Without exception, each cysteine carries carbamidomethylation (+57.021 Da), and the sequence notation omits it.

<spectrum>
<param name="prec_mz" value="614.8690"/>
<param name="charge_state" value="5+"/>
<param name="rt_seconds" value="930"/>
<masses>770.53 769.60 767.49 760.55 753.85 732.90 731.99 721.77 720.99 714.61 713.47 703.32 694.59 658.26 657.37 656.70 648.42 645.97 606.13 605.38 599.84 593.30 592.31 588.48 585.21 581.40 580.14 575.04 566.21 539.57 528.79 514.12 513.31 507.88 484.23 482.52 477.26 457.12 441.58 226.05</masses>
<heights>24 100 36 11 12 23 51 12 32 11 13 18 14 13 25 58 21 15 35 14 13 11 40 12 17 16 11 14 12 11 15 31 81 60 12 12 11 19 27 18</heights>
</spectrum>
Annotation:
* 769.60 = y13^2+
* 513.31 = y13^3+
* 731.99 = b13^2+
* 592.31 = y10^2+
* 767.49 = b14^2+ or b20^3+
* 720.99 = y12^2+
* 457.12 = y4
* 703.32 = b12^2+
* 585.21 = y5
* 581.40 = b10^2+
* 645.97 = b11^2+
* 580.14 = b5
Putative IDs:
1) SEHEPEHEADEDGAPQEQRQDAQGQPR [0.90]
Modifications: none; Calculated mass: 3069.3045 Da; Matched intensity: 45%; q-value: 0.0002; From protein: GTPase Era (era, A0A1P8QUH7); Position in protein: 2-28; Measured neutral mass: 3069.309 Da

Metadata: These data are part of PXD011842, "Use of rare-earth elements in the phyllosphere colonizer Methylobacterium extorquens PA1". The material is from Methylorubrum extorquens PA1. Protease for the digest: trypsin. The measurements used Orbitrap Fusion as the mass spectrometer and HCD for fragmentation. Expect fragment mass errors of up to 0.5 m/z.